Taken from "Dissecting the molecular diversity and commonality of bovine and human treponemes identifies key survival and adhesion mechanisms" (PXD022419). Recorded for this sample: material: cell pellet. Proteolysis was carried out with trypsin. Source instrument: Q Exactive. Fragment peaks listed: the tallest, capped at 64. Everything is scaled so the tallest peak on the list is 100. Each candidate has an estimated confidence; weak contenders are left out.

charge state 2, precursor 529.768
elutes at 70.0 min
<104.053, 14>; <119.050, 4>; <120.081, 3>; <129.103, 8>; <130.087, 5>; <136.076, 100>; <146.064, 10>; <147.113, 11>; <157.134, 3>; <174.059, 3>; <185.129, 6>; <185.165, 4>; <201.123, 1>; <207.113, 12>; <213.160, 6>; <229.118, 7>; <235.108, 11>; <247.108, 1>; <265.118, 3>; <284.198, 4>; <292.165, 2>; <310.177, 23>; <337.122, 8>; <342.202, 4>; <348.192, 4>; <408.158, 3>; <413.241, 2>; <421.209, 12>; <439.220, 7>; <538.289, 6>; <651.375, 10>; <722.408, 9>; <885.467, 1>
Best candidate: [+42.0106]-MYALVEYK (0.99)
Modified residues: acetylation on the N-terminus
Monoisotopic mass: 1057.5154 Da
Share of listed intensity explained: 97%
Bonds covered: 7 of 7
Protein match: Large ribosomal subunit protein bL21 (rplU, A0A0B7GVC2)
Position in protein: 1-8
Interpreted peaks:
imm M: 104.053
y1-H2O: 129.103
y1-NH3: 130.087
imm Y: 136.076
a1: 146.064
y1: 147.113
internal AL-CO: 157.134
b1: 174.059
internal AL: 185.129
internal LV-CO: 185.165
internal VE-CO: 201.123
internal YA-CO: 207.113
internal LV: 213.160
internal VE: 229.118
internal YA: 235.108
internal ALV: 284.198
y2-H2O: 292.165
y2: 310.177
b2: 337.122
internal LVE: 342.202
internal YAL: 348.192
b3: 408.158
internal ALVE: 413.241
y3-H2O: 421.209
y3: 439.220
y4: 538.289
y5: 651.375
y6: 722.408
y7: 885.467